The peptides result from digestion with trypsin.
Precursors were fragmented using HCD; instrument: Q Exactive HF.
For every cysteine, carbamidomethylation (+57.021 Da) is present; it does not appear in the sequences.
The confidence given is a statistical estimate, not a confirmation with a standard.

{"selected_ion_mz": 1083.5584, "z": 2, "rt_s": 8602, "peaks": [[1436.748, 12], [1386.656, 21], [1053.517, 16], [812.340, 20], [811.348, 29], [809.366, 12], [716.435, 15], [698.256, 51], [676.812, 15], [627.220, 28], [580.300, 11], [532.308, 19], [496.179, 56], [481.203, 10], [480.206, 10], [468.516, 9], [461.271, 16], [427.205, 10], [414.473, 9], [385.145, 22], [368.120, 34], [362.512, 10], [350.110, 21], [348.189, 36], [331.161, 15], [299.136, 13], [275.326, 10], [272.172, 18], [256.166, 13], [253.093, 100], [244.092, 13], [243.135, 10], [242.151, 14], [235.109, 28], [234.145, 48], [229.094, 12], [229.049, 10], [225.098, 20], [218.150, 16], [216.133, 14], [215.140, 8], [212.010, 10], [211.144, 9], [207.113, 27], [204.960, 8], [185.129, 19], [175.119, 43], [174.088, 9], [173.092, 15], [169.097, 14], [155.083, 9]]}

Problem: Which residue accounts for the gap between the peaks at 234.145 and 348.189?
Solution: With a residue mass of 114.043, asparagine (N) matches the gap of 114.044.

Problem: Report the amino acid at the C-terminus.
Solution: K, lysine.

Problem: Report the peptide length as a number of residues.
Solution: Residues: 20.

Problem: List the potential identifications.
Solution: DHDQMALIQNNAVALALNSK
Estimated probability: 99%

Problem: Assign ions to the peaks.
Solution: 185.129: int(AL), 216.133: y2-H2O, 225.098: a2, 229.094: int(NN), 234.145: y2, 242.151: int(IQ), 244.092: int(DQ), 253.093: b2, 256.166: int(ALA), 331.161: y3-NH3, 348.189: y3, 350.110: b3-H2O, 368.120: b3, 461.271: y4, 496.179: b4, 532.308: y5, 627.220: b5, 698.256: b6, 716.435: y7, 811.348: b7

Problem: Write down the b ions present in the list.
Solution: b2, b3, b4, b5, b6 and b7.

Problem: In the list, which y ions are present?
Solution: y2, y3, y4, y5 and y7.

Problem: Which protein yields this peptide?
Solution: Ion transport domain-containing protein (CHLRE_10g434600v5, A0A2K3DA34), residues 1222 to 1241.